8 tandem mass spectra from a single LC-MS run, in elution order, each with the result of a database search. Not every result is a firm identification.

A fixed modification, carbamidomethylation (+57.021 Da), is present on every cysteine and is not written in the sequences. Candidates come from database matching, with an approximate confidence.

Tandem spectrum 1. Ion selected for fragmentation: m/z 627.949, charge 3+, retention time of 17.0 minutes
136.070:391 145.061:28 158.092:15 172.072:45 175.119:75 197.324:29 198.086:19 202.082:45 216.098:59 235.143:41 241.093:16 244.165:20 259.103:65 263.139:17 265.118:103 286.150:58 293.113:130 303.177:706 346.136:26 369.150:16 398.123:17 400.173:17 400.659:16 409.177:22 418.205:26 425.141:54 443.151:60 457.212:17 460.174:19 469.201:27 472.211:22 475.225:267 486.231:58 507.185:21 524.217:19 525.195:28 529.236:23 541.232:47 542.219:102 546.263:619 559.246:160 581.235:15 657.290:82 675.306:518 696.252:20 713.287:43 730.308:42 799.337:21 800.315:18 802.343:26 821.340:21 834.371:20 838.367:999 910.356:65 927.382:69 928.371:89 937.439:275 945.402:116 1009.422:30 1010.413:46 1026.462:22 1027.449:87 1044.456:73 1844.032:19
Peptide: SGNSNVGNSQVYEAGDQR [very strong, 99%]
Source protein: Uncharacterized protein (SMACR_05766, A0A8S8ZQQ4)
Annotation: b2 145.06 | y1-NH3 158.09 | int(GN) 172.07 | y1 175.12 | int(SQ-H2O) 198.09 | int(NS) 202.08 | int(SQ) 216.10 | int(VY-CO) 235.14 | b3-H2O 241.09 | b3 259.10 | int(VY) 263.14 | y5-NH3(2+) 265.12 | y2-NH3 286.15 | int(YE) 293.11 | y2 303.18 | b4 346.14 | y3 418.21 | b5-NH3 443.15 | y4-H2O 457.21 | b5 460.17 | y4 475.23 | y5-NH3 529.24 | b6-H2O 541.23 | b6-NH3 542.22 | y5 546.26 | b6 559.25 | y6-H2O 657.29 | y6 675.31 | b8-NH3 713.29 | b8 730.31 | b9-H2O 799.34 | b9-NH3 800.32 | y7-NH3 821.34 | y7 838.37 | b10-H2O 927.38 | b10-NH3 928.37 | y8 937.44 | b10 945.40 | b11-H2O 1026.46 | b11-NH3 1027.45

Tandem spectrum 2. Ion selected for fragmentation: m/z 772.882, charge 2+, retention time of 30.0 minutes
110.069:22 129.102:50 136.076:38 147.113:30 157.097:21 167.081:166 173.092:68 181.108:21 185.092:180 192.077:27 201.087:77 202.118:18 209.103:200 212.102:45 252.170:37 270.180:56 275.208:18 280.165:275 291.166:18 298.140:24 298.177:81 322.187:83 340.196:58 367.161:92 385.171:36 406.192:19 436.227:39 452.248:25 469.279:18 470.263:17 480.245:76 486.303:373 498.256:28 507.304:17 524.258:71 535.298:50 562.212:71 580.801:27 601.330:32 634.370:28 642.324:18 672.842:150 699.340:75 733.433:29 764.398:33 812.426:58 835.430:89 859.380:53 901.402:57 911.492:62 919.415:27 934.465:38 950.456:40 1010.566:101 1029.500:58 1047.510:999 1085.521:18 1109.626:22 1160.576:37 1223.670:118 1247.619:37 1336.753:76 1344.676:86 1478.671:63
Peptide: AEPSIPDAYDPNKK [very strong, 99%]
Source protein: Catalase-peroxidase (katG, A0A8S8ZXI8)
Annotation: y1-H2O 129.10 | imm. Y 136.08 | y1 147.11 | int(PS-CO) 157.10 | int(PS-H2O) 167.08 | a2 173.09 | int(PS) 185.09 | b2 201.09 | int(PN) 212.10 | y2 275.21 | int(PSI-H2O) 280.17 | b3 298.14 | int(PSI) 298.18 | int(PNK) 340.20 | b4-H2O 367.16 | b4 385.17 | y4-NH3 469.28 | a5 470.26 | b5-H2O 480.25 | y4 486.30 | b5 498.26 | y9(2+) 524.26 | int(PDAYD) 562.21 | y10(2+) 580.80 | y5 601.33 | y12(2+) 672.84 | y6 764.40 | y7 835.43 | y8 950.46 | y9-H2O 1029.50 | y9 1047.51 | y11 1247.62 | y12 1344.68

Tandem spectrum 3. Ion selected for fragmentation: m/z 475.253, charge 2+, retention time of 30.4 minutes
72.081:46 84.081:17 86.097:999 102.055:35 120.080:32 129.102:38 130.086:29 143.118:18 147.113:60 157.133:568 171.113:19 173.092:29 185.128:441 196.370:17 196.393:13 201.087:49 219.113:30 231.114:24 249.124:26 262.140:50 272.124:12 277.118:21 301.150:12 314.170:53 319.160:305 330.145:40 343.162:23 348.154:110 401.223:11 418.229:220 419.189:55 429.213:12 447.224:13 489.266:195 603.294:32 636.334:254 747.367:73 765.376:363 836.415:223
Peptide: LAEFAVGDK [very strong, 99%]
Source protein: 14-3-3 domain-containing protein (SMACR_00625, A0A8S8ZRF9)
Annotation: imm. V 72.08 | imm. K-NH3 84.08 | imm. L/I 86.10 | imm. E 102.06 | imm. F 120.08 | y1-H2O 129.10 | y1-NH3 130.09 | int(AV-CO) 143.12 | y1 147.11 | a2 157.13 | int(AV) 171.11 | int(AE-CO) 173.09 | b2 185.13 | int(AE) 201.09 | int(FA) 219.11 | int(EF-CO) 249.12 | y2 262.14 | int(VGD) 272.12 | int(EF) 277.12 | y3-H2O 301.15 | b3 314.17 | y3 319.16 | int(AEF-H2O) 330.15 | int(AVGD) 343.16 | int(AEF) 348.15 | y4 418.23 | int(AEFA) 419.19 | int(EFAV) 447.22 | y5 489.27 | y6 636.33 | y7-H2O 747.37 | y7 765.38 | y8 836.42

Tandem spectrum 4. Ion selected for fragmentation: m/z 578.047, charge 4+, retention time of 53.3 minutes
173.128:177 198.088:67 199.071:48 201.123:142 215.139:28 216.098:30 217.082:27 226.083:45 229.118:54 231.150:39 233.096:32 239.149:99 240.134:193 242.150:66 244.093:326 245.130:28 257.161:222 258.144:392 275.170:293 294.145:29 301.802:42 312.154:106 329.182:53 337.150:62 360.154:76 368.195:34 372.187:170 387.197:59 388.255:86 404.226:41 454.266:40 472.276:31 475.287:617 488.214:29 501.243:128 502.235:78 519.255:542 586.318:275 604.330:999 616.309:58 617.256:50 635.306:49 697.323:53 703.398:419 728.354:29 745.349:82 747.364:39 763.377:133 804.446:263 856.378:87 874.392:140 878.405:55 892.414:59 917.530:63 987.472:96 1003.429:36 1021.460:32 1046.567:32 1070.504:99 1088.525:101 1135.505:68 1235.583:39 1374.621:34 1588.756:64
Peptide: N[Deamidated]QKFPFDQEKEITVESIQK [strong, 95%]
Source protein: Protein disulfide-isomerase (SMACR_00384, A0A8S8ZR77)
Annotation: int(TV-CO) 173.13 | int(ES-H2O) 199.07 | int(TV) 201.12 | int(IT) 215.14 | a2 216.10 | int(ES) 217.08 | b2-H2O 226.08 | int(VE) 229.12 | int(IQ) 242.15 | b2 244.09 | int(FP) 245.13 | y2-H2O 257.16 | y2-NH3 258.14 | y2 275.17 | int(SIQ) 329.18 | int(PFD) 360.15 | b3 372.19 | y3 388.26 | int(QKF) 404.23 | int(KEIT) 472.28 | y4 475.29 | int(PFDQ) 488.21 | b4-H2O 501.24 | b4-NH3 502.24 | b4 519.26 | y5-H2O 586.32 | y5 604.33 | b5 616.31 | int(PFDQE) 617.26 | y6 703.40 | int(PFDQEK) 745.35 | b6 763.38 | y7 804.45 | b7 878.41 | y8 917.53 | y9 1046.57 | b9 1135.51 | b11-H2O 1374.62 | b13-H2O 1588.76

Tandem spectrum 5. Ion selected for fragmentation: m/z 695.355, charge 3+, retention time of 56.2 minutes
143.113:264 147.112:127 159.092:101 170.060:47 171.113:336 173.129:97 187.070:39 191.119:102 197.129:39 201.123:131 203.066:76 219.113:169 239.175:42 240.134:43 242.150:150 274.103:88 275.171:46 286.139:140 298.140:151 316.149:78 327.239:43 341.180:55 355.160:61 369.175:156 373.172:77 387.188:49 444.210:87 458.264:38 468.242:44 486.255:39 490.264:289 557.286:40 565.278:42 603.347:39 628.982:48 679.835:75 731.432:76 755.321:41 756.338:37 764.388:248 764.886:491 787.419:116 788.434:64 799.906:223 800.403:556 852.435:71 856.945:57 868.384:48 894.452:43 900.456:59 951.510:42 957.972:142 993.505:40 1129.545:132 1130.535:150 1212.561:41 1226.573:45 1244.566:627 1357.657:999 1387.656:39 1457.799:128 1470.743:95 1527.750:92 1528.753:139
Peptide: VADSLAGILDGD[Dehydrated]EDKISQQK [weak, 40%] / VADSLAGILDGDED[Dehydrated]KISQQK [weak, 40%] / VADSLAGILDGDE[Dehydrated]DKISQQK [very weak, 5%]
Source protein: V-type proton ATPase subunit C (SMACR_08457, A0A8S8ZI23)
Annotation under the best match: y1 147.11 | b2 171.11 | int(SL-CO) 173.13 | int(AD) 187.07 | int(SL) 201.12 | int(DS) 203.07 | int(LAG) 242.15 | int(ADS) 274.10 | y2 275.17 | b3 286.14 | int(DSL-H2O) 298.14 | int(DSL) 316.15 | b4-H2O 355.16 | b4 373.17 | int(ADSL) 387.19 | a5 458.26 | b5-H2O 468.24 | b5 486.26 | y4 490.26 | b6 557.29 | y10(2+) 565.28 | y5 603.35 | y6 731.43 | y14(2+) 764.39 | y15(2+) 799.91 | y10 1129.55 | y11-H2O 1226.57 | y11 1244.57 | y12 1357.66 | y13 1470.74 | y14 1527.75 | y14+i 1528.75

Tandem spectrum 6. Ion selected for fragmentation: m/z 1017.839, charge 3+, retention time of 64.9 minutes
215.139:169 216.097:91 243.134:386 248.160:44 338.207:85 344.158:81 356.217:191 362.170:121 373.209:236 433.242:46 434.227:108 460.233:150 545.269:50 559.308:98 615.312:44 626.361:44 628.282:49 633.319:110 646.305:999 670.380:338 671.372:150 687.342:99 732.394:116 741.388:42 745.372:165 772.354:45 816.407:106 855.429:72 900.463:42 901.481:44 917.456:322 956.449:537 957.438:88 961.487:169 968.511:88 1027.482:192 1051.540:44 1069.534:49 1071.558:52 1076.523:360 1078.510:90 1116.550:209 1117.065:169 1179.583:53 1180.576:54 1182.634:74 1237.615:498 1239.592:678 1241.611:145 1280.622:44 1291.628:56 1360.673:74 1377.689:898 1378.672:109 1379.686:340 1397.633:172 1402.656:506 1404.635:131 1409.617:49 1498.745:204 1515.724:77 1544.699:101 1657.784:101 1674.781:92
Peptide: QMSEGLEKDGASLSQIPTYVTAVPN[Deamidated]GTEK [strong, 85%] / another sequence or form [very weak, 15%]
Source protein: glucokinase (SMACR_01265, A0A8S8ZXR2)
Annotation: int(GAS) 216.10 | int(PTY-H2O) 344.16 | int(PTY) 362.17 | y4 434.23 | b6-H2O 628.28 | int(PTYVTA) 633.32 | y6 646.31 | y7 745.37 | b15-H2O(2+) 772.35 | y8 816.41 | y9 917.46 | y11 1179.58 | y11+i 1180.58 | y12 1280.62 | y13-NH3 1360.67 | y13 1377.69 | b27-H2O(2+) 1379.69 | b15-NH3 1544.70 | b16-NH3 1657.78 | b16 1674.78

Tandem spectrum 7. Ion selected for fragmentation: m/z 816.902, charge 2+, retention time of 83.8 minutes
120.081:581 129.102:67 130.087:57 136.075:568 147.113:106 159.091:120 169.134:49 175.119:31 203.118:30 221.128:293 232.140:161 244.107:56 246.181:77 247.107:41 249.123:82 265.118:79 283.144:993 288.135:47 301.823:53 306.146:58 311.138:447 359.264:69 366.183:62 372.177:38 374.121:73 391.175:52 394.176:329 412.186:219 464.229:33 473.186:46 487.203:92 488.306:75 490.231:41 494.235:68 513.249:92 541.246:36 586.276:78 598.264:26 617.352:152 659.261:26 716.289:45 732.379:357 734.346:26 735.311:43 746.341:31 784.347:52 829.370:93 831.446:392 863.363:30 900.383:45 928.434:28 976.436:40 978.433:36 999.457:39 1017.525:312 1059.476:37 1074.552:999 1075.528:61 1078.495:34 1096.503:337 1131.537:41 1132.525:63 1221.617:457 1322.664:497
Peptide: FYTFGWVDEELVK [very strong, 99%]
Source protein: Peptidase A1 domain-containing protein (SMACR_07843, A0A8S8ZLD4)
Annotation: imm. F 120.08 | y1-H2O 129.10 | y1-NH3 130.09 | imm. Y 136.08 | y1 147.11 | imm. W 159.09 | int(TF-CO) 221.13 | int(GW) 244.11 | y2 246.18 | int(YT-H2O) 247.11 | int(TF) 249.12 | int(YT) 265.12 | a2 283.14 | int(TFG-H2O) 288.14 | int(TFG) 306.15 | b2 311.14 | y3 359.26 | int(EEL) 372.18 | int(DEE) 374.12 | int(FGW) 391.18 | b3-H2O 394.18 | b3 412.19 | int(VDEE) 473.19 | int(DEEL) 487.20 | y4 488.31 | b4-H2O 541.25 | b5-H2O 598.26 | y5 617.35 | y6 732.38 | b6-H2O 784.35 | y7 831.45 | y8 1017.53 | y9 1074.55 | y10 1221.62 | y11 1322.66

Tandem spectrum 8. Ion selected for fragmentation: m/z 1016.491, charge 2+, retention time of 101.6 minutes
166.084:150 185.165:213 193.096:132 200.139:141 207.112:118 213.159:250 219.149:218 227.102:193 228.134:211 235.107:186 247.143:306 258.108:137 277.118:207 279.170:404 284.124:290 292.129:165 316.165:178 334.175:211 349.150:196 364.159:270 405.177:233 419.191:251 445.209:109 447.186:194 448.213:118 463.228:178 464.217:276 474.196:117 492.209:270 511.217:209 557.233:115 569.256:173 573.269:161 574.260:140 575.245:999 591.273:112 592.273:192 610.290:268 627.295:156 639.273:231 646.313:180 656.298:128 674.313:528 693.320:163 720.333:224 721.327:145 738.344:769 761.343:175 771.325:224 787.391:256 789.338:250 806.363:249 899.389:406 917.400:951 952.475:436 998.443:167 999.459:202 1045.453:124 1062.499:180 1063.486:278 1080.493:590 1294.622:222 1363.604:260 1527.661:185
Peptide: VFSFEQPSGTPEGYQVLF [strong, 90%]
Source protein: Trehalase (SMACR_00220, A0A8S9A3Y8)
Annotation: y1 166.08 | a2 219.15 | b2 247.14 | y2 279.17 | int(PEG) 284.12 | b3-H2O 316.17 | b3 334.18 | int(GYQ) 349.15 | int(FEQ) 405.18 | int(PEGY) 447.19 | b4-H2O 463.23 | int(SFEQ) 492.21 | int(FSFE) 511.22 | int(PSGTPE) 569.26 | int(PEGYQ) 575.25 | b5-H2O 592.27 | b5 610.29 | int(PEGYQV) 674.31 | b6-H2O 720.33 | b6-NH3 721.33 | b6 738.34 | y8 952.48 | b10-H2O 1062.50 | b10 1080.49 | y12 1294.62 | b13 1363.60

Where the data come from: Origin (species): Sordaria macrospora. Sample details: strain: R19027 (wild type); genotype: wild type; genome: PRJNA391581; material: mycelium; time: 7 days; medium: BMM liquid medium; method: trypsin digestion, pH 8. Enzyme: trypsin.